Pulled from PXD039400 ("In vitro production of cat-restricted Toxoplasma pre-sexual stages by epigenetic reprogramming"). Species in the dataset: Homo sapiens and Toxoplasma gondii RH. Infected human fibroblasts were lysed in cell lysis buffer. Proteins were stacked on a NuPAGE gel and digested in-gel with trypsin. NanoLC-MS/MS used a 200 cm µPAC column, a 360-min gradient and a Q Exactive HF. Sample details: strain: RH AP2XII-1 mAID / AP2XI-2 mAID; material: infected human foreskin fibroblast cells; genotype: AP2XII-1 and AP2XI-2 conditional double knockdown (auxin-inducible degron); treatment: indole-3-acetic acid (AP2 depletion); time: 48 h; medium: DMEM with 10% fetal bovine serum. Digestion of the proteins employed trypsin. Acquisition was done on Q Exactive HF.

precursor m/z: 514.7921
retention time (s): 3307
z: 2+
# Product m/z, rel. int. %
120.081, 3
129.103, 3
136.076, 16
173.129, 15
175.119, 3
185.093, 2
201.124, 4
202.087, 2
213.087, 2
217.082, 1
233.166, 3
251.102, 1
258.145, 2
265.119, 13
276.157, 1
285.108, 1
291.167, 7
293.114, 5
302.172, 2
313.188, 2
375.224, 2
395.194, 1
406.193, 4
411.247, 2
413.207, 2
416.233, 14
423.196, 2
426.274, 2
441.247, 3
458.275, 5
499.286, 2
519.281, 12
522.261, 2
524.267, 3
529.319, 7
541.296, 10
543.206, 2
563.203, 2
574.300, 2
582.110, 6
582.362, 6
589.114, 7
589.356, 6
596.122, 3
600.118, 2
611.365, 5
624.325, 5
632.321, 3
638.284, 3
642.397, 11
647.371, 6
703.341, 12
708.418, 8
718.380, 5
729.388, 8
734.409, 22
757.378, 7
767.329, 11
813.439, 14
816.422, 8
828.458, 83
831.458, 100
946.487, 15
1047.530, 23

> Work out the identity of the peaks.
ion	m/z
y1 +R	175.119
y4 +PSV	458.275
y5 +A	529.319
y6 +L	642.397
y8 +GE	828.458
b2 +TV	201.124
b3 +G	258.145
y4-NH3	441.247
y6-NH3(2+)	313.188
a2	173.129

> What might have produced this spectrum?
TVGELAPSVR
Match confidence: 99%